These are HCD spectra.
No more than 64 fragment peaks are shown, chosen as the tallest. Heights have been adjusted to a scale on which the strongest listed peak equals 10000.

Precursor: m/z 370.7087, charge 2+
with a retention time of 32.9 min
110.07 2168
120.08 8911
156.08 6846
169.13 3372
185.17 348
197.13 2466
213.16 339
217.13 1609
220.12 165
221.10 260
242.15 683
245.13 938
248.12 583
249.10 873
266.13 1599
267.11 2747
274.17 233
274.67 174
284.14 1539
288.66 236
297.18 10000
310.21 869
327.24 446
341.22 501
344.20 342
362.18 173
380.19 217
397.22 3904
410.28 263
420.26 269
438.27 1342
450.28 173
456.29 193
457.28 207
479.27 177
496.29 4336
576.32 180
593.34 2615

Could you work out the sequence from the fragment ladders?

With m/z 370.7087 and charge 2+, the precursor has a neutral mass of 739.403 Da.

From the C-terminus, the y series, with water plus one proton (19.018) as its origin:
y1 156.08: +137.06 = H
y2 284.14: +128.06 = Q
y3 397.22: +113.08 = L/I
y4 496.29: +99.07 = V
y5 593.34: +97.05 = P
Last y ion to whole peptide (MH+): 147.07 = F

b ladder from the N-terminus, baseline proton = 1.007:
b2 245.13: +244.12 = possibly F + P, or L/I + M
b3 344.20: +99.07 = V
b4 457.28: +113.08 = L/I
Step from the last b ion to MH+ less water: 265.12 = possibly H + Q

FPVIQH matches; calculated mass 739.402 Da. The masses do not tell L from I, so that choice is not read from the ladders.

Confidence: 0.98
Annotated peaks: 110.07: Imm-H, 120.08: Imm-F, 156.08: y1, 169.13: internal PV-28, 185.17: internal VI-28, 197.13: internal PV, 213.16: internal VI, 217.13: a2, 242.15: internal IQ, 245.13: b2, 266.13: y2-18, 267.11: y2-17, 284.14: y2, 288.66: y5-17^2, 297.18: y5^2, 310.21: internal PVI, 341.22: internal VIQ, 344.20: b3, 380.19: y3-17, 397.22: y3, 438.27: internal PVIQ, 457.28: b4, 479.27: y4-17, 496.29: y4, 593.34: y5